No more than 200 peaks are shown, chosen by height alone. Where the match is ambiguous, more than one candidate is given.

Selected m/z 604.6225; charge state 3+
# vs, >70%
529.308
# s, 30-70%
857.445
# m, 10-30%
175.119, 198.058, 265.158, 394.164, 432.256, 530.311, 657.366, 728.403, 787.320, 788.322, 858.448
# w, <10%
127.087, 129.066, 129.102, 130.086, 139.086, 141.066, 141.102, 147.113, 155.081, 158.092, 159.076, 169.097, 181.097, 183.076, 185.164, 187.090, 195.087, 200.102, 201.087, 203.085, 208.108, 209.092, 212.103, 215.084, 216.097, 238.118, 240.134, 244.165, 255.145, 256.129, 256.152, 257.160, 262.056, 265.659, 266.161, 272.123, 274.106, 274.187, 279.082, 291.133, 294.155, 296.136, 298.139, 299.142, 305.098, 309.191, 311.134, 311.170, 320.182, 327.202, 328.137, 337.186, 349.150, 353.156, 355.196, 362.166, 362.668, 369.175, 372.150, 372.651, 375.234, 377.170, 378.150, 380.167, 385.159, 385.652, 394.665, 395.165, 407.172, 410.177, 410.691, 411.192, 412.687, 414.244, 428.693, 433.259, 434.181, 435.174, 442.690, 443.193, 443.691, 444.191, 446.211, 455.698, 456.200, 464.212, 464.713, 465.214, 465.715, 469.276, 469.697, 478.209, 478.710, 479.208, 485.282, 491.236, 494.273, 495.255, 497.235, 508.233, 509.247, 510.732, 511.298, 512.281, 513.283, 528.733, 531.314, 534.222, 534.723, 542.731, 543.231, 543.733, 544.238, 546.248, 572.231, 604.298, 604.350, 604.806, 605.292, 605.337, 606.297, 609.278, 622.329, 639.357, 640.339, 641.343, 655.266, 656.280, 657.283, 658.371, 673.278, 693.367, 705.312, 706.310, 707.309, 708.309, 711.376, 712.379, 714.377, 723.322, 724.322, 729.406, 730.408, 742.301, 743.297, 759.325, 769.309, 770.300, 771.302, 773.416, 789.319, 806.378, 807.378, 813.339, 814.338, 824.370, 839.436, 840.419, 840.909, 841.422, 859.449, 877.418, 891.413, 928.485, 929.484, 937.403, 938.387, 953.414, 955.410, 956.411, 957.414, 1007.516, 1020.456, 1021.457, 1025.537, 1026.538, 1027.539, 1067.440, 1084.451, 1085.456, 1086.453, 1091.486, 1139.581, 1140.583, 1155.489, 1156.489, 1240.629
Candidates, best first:
#1 MM[Oxidation]VGHTNPAEAQPGTVR [0.55]
#2 M[Oxidation]MVGHTNPAEAQPGTVR [0.45]
The doubt is over which residue is modified.
Source protein: Nucleoside diphosphate kinase (NME4, A0A671W9T0) | Residues: 129-145 | Organism: Sparus aurata
What each peak is (best match): PG-CO internal = 127.087 | GT-H2O internal = 141.066 | PA-CO internal = 141.102 | PG internal = 155.081 | y1-NH3 = 158.092 | GT internal = 159.076 | PA internal = 169.097 | y1 = 175.119 | AE-H2O internal = 183.076 | GH internal = 195.087 | AQ internal = 200.102 | AE internal = 201.087 | NP internal = 212.103 | b2-CH4SO = 215.084 | TN internal = 216.097 | PGT-H2O internal = 238.118 | PGT internal = 256.129 | y5-H2O++ = 256.152 | y2-NH3 = 257.160 | y5++ = 265.158 | y5++ iso1 = 265.659 | y5++ iso2 = 266.161 | AEA internal = 272.123 | y2 = 274.187 | b2 = 279.082 | VGH internal = 294.155 | GHT internal = 296.136 | PAE internal = 298.139 | PAE internal iso1 = 299.142 | y6-H2O++ = 320.182 | b6-H2O++ = 328.137 | HTN internal = 353.156 | PGTV internal = 355.196 | PAEA internal = 369.175 | y3 = 375.234 | b3 = 378.150 | b7-H2O++ = 385.159 | b7-NH3++ = 385.652 | b7++ = 394.164 | b7++ iso1 = 394.665 | b7++ iso2 = 395.165 | GHTN internal = 410.177 | y4-H2O = 414.244 | y4 = 432.256 | y4 iso1 = 433.259 | b8-NH3++ = 434.181 | b4 = 435.174 | b8++ = 442.690 | b8++ iso1 = 443.193 | b8++ iso2 = 443.691 | b8++ iso3 = 444.191 | b9-NH3++ = 469.697 | b9++ = 478.209 | b9++ iso1 = 478.710 | b9++ iso2 = 479.208 | PAEAQ internal = 497.235 | b5-CH4SO = 508.233 | y5-H2O = 511.298 | y5-NH3 = 512.281 | y5-NH3 iso1 = 513.283 | y5 = 529.308 | y5 iso1 = 530.311 | y5 iso2 = 531.314 | b10-NH3++ = 534.222 | b10-NH3++ iso1 = 534.723 | b10++ = 542.731 | b10++ iso1 = 543.231 | b10++ iso2 = 543.733 | a5 = 544.238 | b5 = 572.231 | b6-CH4SO = 609.278 | y6-H2O = 639.357 | y6-NH3 = 640.339 | y6-NH3 iso1 = 641.343 | b6-H2O = 655.266 | y6 = 657.366 | y6 iso1 = 658.371 | b6 = 673.278 | y7-NH3 = 711.376 | y7-NH3 iso1 = 712.379 | b7-CH4SO = 723.322 | b7-CH4SO iso1 = 724.322 | y7 = 728.403 | y7 iso1 = 729.406 | y7 iso2 = 730.408 | a7 = 759.325 | b7-H2O = 769.309 | b7-NH3 = 770.300 | b7-NH3 iso1 = 771.302 | b7 = 787.320 | b7 iso1 = 788.322 | b7 iso2 = 789.319 | y8-H2O = 839.436 | y8-NH3 = 840.419 | y16++ = 840.909 | y8-NH3 iso1 = 841.422 | y8 = 857.445 | y8 iso1 = 858.448 | y8 iso2 = 859.449 | b9-CH4SO = 891.413 | y9 = 928.485 | y9 iso1 = 929.484 | b9-H2O = 937.403 | b9-NH3 = 938.387 | b9 = 955.410 | b9 iso1 = 956.411 | b9 iso2 = 957.414 | y10-H2O = 1007.516 | b10-CH4SO = 1020.456 | b10-CH4SO iso1 = 1021.457 | y10 = 1025.537 | y10 iso1 = 1026.538 | y10 iso2 = 1027.539 | b10 = 1084.451 | b10 iso1 = 1085.456 | b10 iso2 = 1086.453 | b11-CH4SO = 1091.486 | y11 = 1139.581 | y11 iso1 = 1140.583 | b11 = 1155.489 | b11 iso1 = 1156.489 | y12 = 1240.629

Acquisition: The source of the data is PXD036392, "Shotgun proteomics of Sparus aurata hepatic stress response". Sampled organism(s): Sparus aurata. The sample: material: liver; trial: overcrowding; time: 54 days. Digest: trypsin. For these measurements the instrument was Q Exactive.